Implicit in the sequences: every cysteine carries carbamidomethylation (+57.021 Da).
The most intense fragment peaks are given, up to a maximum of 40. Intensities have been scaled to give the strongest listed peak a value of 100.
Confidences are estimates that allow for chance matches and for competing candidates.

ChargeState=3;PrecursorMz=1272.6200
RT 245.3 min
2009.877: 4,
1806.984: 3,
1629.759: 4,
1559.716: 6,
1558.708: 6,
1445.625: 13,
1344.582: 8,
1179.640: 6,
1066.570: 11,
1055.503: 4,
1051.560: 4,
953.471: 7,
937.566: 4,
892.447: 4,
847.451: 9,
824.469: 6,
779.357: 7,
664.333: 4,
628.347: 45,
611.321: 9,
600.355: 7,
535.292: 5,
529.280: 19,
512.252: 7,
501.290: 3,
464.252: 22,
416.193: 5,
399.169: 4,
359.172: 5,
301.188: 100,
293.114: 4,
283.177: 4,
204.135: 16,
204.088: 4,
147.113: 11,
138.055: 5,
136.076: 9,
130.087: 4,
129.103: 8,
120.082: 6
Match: NPFGLVPVLENSQGQLIYESAITCEYLDEAYPGK at M+1 (confidence 85%); alternatively anything else (confidence 15%)
PTMs: only the fixed ones; Molecular formula: C172H260N40O56S; Protein: Glutathione S-transferase omega-1 (GSTO1, P78417); Precursor neutral mass: 3814.838 Da (M+1 peak); Residues whose order the peaks leave open: N1-F3, P7-V8, E10-I17, Y18-S20, C24-E25
Identified fragments: 147.11 y1 +K, 204.14 y2 +G, 301.19 y3 +P, 464.25 y4 +Y, 535.29 y5 +A, 664.33 y6 +E, 779.36 y7 +D, 892.45 y8 +L, 1055.50 y9 +Y, 1344.58 y11 +CE, 1445.63 y12 +T, 1558.71 y13 +I, 1629.76 y14 +A, 359.17 b3 +NPF, 416.19 b4 +G, 529.28 b5 +L, 628.35 b6 +V, 824.47 b8 +PV, 937.57 b9 +L, 1806.98 b17, 129.10 y1-H2O, 130.09 y1-NH3, 283.18 y3-H2O, 399.17 b4-NH3, 512.25 b5-NH3, 611.32 b6-NH3, 600.36 a6, 293.11 internal YE, 120.08 imm F, 136.08 imm Y, 1559.72 y13 M+1

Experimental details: The sample is from Homo sapiens. Sample details: material: cells; extract: HLA class I bound peptides (immunoprecipitation); fraction: SCX fraction 2. Tandem mass spectra were obtained by HCD.